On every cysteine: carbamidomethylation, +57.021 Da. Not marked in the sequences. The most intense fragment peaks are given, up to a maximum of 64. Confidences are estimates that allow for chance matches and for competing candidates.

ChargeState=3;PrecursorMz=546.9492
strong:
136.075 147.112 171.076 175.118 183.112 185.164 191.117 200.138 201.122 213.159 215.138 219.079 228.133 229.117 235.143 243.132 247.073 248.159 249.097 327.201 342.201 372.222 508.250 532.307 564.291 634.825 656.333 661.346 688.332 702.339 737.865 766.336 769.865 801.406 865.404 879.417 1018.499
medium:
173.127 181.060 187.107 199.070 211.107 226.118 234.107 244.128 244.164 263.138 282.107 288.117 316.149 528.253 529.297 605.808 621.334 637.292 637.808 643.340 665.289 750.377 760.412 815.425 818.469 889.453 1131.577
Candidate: LEQHIEEVEGQVTK (confident)
Modified residues: none
Elemental formula: C70H115N19O26
Calculated mass: 1637.8261 Da
Matched intensity: 24%
Backbone bonds with an ion: 10 of 13
Residues whose order the peaks leave open: L1-E2, G10-V12
Annotated peaks: 532.307 y5; 879.417 b7; 661.346 y6; 215.138 a2; 147.112 y1; 248.159 y2; 737.865 b13-H2O(2+); 1018.499 y9; 508.250 b4; 634.825 y11(2+); 243.132 b2; 760.412 y7; 643.340 y6-H2O; 750.377 b6; 889.453 y8; 637.808 b11-H2O(2+); 1131.577 y10; 621.334 b5

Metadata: Cleaved with trypsin. MS/MS on Orbitrap Fusion Lumos, fragmentation by HCD.